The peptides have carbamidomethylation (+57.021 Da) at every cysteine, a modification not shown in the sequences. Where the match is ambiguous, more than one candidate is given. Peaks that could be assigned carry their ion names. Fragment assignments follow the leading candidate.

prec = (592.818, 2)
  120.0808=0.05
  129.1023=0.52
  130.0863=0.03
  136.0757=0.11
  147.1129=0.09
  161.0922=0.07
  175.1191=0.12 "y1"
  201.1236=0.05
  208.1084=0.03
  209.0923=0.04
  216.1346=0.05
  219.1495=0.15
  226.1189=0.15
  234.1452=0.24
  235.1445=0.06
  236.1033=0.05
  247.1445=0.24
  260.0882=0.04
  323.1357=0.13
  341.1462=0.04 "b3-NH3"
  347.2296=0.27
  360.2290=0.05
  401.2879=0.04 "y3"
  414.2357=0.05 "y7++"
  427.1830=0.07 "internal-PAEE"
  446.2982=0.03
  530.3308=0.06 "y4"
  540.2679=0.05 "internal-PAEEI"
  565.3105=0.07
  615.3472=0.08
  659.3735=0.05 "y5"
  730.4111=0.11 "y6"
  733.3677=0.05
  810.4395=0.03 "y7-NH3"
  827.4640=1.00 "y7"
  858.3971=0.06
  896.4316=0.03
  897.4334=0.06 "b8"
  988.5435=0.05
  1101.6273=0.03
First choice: DNKPAEEIIR, 0.99
Calculated mass: 1183.6197 Da | Intensity explained: 37% | Backbone bonds with an ion: 7 of 9 | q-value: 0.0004 | Source protein: site-specific DNA-methyltransferase (adenine-specific) (HMPREF0397_1331, D5RDP6) | Protein positions: 1070-1079 | Species: Fusobacterium nucleatum | Neutral mass: 1183.621 Da | Order not shown by the fragments: D1-K3

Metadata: The sample derives from Fusobacterium nucleatum subsp. nucleatum ATCC 23726. Recorded for this sample: strain: ATCC 23726; material: cells; genome: NZ_CP028109.1. Proteolysis was carried out with trypsin. Tandem mass spectra were obtained on Orbitrap Fusion by means of HCD fragmentation.